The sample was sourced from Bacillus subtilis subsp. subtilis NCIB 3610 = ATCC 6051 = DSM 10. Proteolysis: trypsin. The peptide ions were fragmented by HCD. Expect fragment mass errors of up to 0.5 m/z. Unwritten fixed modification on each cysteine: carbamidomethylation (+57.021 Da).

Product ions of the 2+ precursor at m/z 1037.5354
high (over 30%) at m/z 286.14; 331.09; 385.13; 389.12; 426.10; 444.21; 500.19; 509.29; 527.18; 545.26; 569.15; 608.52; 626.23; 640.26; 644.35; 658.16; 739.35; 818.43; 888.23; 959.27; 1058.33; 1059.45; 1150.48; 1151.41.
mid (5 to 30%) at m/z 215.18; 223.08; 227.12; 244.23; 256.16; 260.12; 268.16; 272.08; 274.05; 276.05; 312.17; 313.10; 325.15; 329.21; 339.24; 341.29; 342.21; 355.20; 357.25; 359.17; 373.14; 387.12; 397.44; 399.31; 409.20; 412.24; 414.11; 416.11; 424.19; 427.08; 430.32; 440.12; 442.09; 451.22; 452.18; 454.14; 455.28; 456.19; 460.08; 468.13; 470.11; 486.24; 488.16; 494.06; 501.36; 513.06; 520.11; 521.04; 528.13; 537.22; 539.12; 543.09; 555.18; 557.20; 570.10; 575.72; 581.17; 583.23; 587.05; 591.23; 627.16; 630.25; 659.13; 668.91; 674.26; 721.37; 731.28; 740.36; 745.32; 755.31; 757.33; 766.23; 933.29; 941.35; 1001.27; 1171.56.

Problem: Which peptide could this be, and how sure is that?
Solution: GIDSAITVPGMVDSWDAVLK - 99%

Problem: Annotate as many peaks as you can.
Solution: y2 (260.12), b3-H2O (268.16), b3 (286.14), y3-H2O (341.29), y3-NH3 (342.21), b4-H2O (355.20), y3 (359.17), b4 (373.14), y4-H2O (412.24), b5-H2O (426.10), b5-H2O isotope (427.08), y4 (430.32), b5 (444.21), y5 (545.26), b6 (557.20), b7-H2O (640.26), y6 (731.28), b8-H2O (739.35), b8-H2O isotope (740.36), b8 (757.33), y7 (818.43)

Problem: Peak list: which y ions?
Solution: y2, y3, y4, y5, y6 and y7.

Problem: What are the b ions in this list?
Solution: b3, b4, b5, b6 and b8.